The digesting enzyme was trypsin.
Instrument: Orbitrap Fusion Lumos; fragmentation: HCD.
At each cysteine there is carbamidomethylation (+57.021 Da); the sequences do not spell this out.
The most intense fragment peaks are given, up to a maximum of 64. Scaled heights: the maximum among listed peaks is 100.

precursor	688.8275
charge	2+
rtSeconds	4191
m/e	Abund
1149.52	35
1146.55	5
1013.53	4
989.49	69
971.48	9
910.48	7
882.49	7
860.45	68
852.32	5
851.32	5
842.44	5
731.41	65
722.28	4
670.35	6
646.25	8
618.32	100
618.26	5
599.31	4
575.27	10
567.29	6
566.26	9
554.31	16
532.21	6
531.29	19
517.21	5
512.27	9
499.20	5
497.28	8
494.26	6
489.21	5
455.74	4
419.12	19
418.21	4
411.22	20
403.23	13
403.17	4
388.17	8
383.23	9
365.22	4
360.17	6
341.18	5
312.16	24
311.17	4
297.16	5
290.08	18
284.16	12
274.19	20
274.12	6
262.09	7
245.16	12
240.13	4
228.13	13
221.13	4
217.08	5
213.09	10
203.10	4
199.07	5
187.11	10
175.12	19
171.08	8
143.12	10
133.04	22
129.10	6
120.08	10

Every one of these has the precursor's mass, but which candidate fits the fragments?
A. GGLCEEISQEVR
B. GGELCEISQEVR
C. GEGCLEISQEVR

Select A (GGLCEEISQEVR). The b and y ions that match come to 14 for A, 10 for B and 10 for C.

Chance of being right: 99%
Annotated peaks: y1 +R 175.12, y2 +V 274.19, y3 +E 403.23, y4 +Q 531.29, y5 +S 618.32, y6 +I 731.41, y7 +E 860.45, y8 +E 989.49, y9 +C 1149.52, y9(2+) 575.27, b3 +GGL 228.13, b4 +C 388.17, b5 +E 517.21, b6 +E 646.25, y7-18 842.44, y8-18 971.48, y9-18(2+) 566.26, b5-18 499.20, a4 360.17, a5 489.21, a6 618.26, internal CE-28 262.09, internal LC 274.12, internal CE 290.08, internal LCE 403.17, internal CEE 419.12, internal LCEE 532.21, imm C(cam) 133.04